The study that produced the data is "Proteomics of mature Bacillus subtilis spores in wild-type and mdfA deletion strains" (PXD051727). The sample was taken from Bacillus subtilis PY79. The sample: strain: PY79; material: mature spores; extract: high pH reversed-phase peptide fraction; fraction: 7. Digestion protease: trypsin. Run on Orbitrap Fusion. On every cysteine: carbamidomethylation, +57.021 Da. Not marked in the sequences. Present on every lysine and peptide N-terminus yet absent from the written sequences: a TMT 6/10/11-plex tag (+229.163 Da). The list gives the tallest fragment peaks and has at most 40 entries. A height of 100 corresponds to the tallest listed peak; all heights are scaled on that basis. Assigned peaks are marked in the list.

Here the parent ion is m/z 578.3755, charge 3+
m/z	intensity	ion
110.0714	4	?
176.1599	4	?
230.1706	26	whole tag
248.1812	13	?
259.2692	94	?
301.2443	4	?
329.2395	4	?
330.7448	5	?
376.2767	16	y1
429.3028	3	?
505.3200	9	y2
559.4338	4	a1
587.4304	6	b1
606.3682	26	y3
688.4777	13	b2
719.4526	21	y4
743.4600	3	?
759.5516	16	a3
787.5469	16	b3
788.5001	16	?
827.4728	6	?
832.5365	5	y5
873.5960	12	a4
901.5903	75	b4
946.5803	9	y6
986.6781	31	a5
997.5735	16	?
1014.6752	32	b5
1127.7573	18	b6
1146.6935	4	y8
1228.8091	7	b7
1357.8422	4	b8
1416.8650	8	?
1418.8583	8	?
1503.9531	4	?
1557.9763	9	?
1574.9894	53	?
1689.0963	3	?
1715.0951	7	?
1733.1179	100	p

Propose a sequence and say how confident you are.
1. KTVNILTEK	99%